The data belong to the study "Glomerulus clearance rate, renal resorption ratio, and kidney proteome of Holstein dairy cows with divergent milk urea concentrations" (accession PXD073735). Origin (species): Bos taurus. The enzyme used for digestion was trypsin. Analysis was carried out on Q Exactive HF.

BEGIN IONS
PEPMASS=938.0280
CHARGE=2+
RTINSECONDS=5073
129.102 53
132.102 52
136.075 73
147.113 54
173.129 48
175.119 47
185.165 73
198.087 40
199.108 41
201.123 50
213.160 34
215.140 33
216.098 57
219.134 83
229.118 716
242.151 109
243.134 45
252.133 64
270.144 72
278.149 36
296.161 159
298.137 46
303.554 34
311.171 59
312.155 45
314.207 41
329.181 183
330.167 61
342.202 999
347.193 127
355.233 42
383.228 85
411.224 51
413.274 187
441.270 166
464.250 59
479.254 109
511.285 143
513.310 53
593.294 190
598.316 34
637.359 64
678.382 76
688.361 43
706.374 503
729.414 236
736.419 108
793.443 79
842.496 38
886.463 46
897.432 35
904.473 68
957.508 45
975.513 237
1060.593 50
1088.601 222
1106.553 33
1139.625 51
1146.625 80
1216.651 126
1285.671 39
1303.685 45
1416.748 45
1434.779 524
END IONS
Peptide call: VELVPPTPAEIPTAIQSL
Assignment confidence: 99%
Could also be: none in contention
Modifications: none | Formula: C86H143N19O27 | Theoretical neutral mass: 1874.0401 Da | Cleavages seen: 9 of 17 | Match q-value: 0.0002 | Peptide ends: one end was not made by the enzyme
Marked peaks: y1 = 132.102, y2 = 219.134, y3 = 347.193, y7 = 729.414, y8 = 842.496, y11 = 1139.625, y14 = 1434.779, b2 = 229.118, b3 = 342.202, b4 = 441.270, b7 = 736.419, b11 = 1146.625, y3-H2O = 329.181, y3-NH3 = 330.167, y5-H2O = 513.310, a2 = 201.123, a3 = 314.207, a4 = 413.274, int. LV-CO = 185.165, int. QS-H2O = 198.087, int. PT = 199.108, int. LV = 213.160, int. EL-CO = 215.140, int. QS = 216.098, int. IQ = 242.151, int. EL = 243.134, int. TPA-H2O = 252.133, int. TPA = 270.144, int. PPT-H2O = 278.149, int. PPT = 296.161, int. IPTA = 383.228, int. PAEI = 411.224, int. PPTPA = 464.250, int. PTAIQ = 511.285, int. PPTPAE = 593.294, int. PTAIQS = 598.316